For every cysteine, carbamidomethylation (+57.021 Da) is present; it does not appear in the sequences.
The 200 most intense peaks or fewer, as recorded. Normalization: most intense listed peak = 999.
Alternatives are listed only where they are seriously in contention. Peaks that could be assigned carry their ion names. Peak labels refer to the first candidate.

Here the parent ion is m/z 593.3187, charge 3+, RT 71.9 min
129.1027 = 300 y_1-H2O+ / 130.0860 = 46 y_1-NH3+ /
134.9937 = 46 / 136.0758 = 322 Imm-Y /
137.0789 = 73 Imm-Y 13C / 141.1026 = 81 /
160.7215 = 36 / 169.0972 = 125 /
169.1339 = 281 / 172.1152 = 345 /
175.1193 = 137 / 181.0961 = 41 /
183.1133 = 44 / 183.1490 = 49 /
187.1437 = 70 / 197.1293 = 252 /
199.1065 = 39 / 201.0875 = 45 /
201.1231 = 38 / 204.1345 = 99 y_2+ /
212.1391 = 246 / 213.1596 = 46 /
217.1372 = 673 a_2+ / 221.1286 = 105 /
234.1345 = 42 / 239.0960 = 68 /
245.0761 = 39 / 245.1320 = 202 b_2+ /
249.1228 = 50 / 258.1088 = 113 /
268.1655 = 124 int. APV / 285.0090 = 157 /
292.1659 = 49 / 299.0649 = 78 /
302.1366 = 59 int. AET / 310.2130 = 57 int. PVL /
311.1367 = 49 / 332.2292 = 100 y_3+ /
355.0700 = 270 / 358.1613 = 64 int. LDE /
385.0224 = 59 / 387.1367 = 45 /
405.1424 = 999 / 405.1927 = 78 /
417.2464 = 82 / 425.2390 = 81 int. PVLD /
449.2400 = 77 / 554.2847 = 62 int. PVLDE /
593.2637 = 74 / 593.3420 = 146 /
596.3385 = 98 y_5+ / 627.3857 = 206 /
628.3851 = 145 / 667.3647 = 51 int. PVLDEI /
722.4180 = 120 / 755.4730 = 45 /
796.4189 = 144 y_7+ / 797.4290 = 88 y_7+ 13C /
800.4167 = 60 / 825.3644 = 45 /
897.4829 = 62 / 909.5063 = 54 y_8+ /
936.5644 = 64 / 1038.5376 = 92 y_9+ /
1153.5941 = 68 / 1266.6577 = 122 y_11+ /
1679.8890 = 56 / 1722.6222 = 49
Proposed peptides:
* MIAPVLDEIAETYKGK: confident
Chemical formula: C80H132N18O25S | Calculated mass: 1776.9332 Da | Bonds covered: 8 of 15 | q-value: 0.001 | Observed mass: 1776.934 Da | Order not fixed by the main ion series: M1-I2, A3-V5, L6-D7, A10-E11, T12-Y13, G15-K16

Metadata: For digestion, trypsin was used. Fragmentation by HCD; spectra measured on Q Exactive.